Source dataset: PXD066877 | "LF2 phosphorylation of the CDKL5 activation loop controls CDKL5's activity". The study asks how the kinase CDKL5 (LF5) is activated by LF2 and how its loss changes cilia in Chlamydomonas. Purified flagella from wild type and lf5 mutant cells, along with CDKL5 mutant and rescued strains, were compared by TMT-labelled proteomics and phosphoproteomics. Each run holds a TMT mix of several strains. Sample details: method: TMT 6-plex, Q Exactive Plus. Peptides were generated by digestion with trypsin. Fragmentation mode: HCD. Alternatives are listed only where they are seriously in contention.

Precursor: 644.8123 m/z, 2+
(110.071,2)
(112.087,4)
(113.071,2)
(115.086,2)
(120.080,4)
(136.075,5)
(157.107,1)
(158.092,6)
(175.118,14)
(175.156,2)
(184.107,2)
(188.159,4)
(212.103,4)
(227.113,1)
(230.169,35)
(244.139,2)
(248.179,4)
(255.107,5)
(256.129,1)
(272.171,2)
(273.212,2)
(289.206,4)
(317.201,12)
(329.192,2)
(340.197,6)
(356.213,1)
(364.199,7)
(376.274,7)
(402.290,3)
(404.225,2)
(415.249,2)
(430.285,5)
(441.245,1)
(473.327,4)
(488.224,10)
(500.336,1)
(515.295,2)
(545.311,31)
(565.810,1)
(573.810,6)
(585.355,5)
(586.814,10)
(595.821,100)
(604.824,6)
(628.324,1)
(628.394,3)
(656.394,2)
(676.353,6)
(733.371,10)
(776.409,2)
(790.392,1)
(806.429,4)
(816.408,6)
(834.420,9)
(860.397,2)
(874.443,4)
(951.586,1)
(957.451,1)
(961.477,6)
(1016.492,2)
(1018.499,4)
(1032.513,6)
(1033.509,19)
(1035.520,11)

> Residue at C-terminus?
Arginine, written R.

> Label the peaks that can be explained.
112.087 [imm(R-NH3)]; 157.107 [y1-H2O]; 158.092 [y1-NH3]; 175.118 [y1]; 230.169 [whole tag]; 244.139 [y2-H3PO4]; 289.206 [a1]; 317.201 [b1]; 402.290 [a2]; 430.285 [b2]; 515.295 [y5-H3PO4]; 545.311 [b3]; 595.821 [precursor-H3PO4++]; 676.353 [b4]; 733.371 [b5]; 806.429 [a6]; 816.408 [b6-H2O]; 834.420 [b6]; 874.443 [y8-H3PO4]

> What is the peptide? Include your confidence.
(+229.16)-SIDMGTLS(+79.97)R
Reliability: near certain, 98%
Also possible: none close

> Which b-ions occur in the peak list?
b1, b2, b3, b4, b5 and b6.

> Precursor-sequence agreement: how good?
Against the calculated m/z of 644.8121, the error is +0.3 ppm.

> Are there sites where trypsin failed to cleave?
None.

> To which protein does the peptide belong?
EF-hand domain-containing protein (CHLRE_01g051050v5, A8HNF2), residues 560 to 568.